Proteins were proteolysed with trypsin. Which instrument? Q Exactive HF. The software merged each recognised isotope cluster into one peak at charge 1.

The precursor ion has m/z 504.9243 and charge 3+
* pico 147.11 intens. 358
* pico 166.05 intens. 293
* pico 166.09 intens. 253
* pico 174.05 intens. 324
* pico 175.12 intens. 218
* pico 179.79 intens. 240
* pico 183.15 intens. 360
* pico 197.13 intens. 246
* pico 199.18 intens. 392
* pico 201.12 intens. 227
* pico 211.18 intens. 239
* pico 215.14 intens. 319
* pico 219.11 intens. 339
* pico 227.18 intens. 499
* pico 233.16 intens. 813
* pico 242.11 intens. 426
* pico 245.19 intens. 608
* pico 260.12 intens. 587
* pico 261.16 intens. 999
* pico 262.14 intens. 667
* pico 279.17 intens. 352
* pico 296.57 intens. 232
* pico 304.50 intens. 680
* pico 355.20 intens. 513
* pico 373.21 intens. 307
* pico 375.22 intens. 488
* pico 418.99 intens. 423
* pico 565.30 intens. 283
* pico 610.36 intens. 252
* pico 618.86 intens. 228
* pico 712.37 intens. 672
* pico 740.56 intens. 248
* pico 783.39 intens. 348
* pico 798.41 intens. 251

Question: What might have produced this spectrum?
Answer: {"TGTLVEEAFW(+3.99)IDK": 0.90}

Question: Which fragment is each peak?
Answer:
147.11	y1
242.11	b3-H2O
260.12	b3
262.14	y2
355.20	b4-H2O
373.21	b4
375.22	y3
565.30	y4
712.37	y5

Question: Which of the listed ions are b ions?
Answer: b3 and b4.